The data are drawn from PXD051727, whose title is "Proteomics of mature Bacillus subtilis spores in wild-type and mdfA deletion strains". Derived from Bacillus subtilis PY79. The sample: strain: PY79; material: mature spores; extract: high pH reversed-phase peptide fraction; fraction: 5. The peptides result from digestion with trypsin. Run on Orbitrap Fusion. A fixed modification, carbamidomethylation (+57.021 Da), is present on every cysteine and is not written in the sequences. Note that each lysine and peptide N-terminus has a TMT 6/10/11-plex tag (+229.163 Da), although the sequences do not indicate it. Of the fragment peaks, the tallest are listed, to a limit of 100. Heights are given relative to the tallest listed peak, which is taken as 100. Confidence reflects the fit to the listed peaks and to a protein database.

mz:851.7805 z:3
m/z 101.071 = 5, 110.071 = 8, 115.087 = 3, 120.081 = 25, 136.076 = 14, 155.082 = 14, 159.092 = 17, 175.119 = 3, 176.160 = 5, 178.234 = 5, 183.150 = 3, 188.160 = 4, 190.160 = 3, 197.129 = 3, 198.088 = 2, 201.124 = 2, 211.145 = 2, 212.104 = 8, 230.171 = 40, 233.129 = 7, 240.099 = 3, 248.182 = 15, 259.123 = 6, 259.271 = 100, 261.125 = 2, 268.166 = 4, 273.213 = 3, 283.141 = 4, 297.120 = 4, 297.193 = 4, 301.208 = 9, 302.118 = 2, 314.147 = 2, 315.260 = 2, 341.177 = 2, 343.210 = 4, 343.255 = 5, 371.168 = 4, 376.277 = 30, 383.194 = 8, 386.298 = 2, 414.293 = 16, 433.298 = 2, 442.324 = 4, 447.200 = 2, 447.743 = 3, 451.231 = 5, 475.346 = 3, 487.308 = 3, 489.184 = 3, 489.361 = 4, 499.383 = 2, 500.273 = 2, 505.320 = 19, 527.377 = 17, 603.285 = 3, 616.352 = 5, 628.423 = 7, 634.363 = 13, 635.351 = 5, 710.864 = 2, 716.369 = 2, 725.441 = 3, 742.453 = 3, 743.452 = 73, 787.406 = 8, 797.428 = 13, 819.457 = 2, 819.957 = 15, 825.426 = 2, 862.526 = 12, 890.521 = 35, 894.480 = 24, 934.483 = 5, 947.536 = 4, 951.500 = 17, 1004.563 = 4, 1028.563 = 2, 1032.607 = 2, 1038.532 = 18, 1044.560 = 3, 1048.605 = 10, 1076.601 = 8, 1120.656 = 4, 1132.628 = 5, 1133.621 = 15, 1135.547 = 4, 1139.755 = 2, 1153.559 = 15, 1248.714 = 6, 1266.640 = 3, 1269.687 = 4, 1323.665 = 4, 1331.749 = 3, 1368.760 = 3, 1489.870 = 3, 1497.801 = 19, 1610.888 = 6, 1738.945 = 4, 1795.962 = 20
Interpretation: ALLTDFWGPGLN[Deamidated]SGPYEEK, 99%
Chemical formula: C113[13C]8H179N23[15N]2O35
Theoretical neutral mass: 2552.3205 Da
Share of listed intensity explained: 62%
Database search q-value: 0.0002
From protein: Isochorismatase (dhbB, P45743)
Position in protein: 89-107
Species: Bacillus subtilis
Observed mass: 2552.320 Da
Residues the ladder does not order: none
Ions assigned: {"120.081": "immonium F", "136.076": "immonium Y", "155.082": "int(GP)", "159.092": "immonium W", "212.104": "int(GPG)", "230.171": "intact tag", "233.129": "int(PY-CO)", "261.125": "int(PY)", "268.166": "int(PGL)", "273.213": "a1", "301.208": "b1", "376.277": "y1", "383.194": "int(PGLN[Deamidated])", "386.298": "a2", "414.293": "b2", "447.743": "y5^2", "487.308": "y2-H2O", "499.383": "a3", "505.320": "y2", "527.377": "b3", "616.352": "y3-H2O", "628.423": "b4", "634.363": "y3", "710.864": "y11^2", "725.441": "b5-H2O", "743.452": "b5", "797.428": "y4", "862.526": "a6", "890.521": "b6", "894.480": "y5", "934.483": "y6-NH3", "951.500": "y6", "1038.532": "y7", "1048.605": "a7", "1076.601": "b7", "1133.621": "b8", "1135.547": "y8-H2O", "1153.559": "y8", "1266.640": "y9", "1269.687": "b10-H2O", "1323.665": "y10", "1497.801": "b12-H2O"}